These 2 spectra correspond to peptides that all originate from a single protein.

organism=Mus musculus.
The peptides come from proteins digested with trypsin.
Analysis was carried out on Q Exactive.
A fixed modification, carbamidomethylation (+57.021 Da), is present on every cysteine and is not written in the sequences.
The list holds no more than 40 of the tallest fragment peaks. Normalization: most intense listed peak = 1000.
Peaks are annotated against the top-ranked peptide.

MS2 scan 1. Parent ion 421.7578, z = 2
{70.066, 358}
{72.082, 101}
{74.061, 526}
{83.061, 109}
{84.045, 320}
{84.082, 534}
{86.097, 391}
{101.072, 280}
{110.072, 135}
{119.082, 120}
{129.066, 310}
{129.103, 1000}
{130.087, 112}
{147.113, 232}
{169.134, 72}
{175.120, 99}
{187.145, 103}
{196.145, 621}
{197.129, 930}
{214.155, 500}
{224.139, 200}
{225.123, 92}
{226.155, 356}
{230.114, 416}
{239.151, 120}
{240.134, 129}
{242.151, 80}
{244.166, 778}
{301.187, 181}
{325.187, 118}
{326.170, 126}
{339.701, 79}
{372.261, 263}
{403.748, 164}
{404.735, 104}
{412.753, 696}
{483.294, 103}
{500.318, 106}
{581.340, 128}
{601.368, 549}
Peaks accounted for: y1 +K (147.113), y2 +P (244.166), y3 +K (372.261), y4 +Q (500.318), y5 +T (601.368), y5++ (301.187), b2 +QI (242.151), y1-H2O (129.103), y1-NH3 (130.087), y2-H2O (226.155), y4-NH3 (483.294), b2-H2O (224.139), b2-NH3 (225.123), b3-H2O (325.187), b3-NH3 (326.170), b5-H2O (581.340), b6-H2O++ (339.701), a1 (101.072), a2 (214.155), precursor-H2O++ (412.753), internal TQ (230.114), Imm-P (70.066), Imm-T (74.061), Imm-Q-NH3 (84.045), Imm-K-NH3 (84.082), Imm-L/I (86.097)
Peptide matches:
- QITQKPK [99%]

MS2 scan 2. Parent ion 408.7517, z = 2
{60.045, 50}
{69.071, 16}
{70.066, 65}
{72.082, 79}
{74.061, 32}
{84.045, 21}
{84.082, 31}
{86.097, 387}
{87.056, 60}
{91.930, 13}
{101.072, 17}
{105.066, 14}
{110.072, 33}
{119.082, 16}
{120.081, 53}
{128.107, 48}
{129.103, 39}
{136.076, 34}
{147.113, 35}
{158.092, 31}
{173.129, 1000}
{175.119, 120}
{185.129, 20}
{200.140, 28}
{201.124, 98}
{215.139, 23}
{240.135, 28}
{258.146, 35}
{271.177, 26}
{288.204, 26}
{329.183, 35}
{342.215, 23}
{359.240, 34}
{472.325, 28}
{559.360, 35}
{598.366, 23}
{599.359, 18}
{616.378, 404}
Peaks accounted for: y1 +R (175.119), y2 +L (288.204), y3 +A (359.240), y4 +I (472.325), y5 +S (559.360), y6 +G (616.378), b2 +SI (201.124), b3 +G (258.146), y1-NH3 (158.092), y2-NH3 (271.177), y3-NH3 (342.215), y6-H2O (598.366), b3-H2O (240.135), a1 (60.045), a2 (173.129), internal IA (185.129), internal GSIA (329.183), Imm-L/I (86.097)
Peptide matches:
- SIGSIALR [99%]

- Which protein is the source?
  GPI inositol-deacylase (Pgap1, Q3UUQ7).

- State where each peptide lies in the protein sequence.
  SIGSIALR (103-110), QITQKPK (309-315).

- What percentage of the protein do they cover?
  They cover 2% of the protein, 15 of its 922 residues.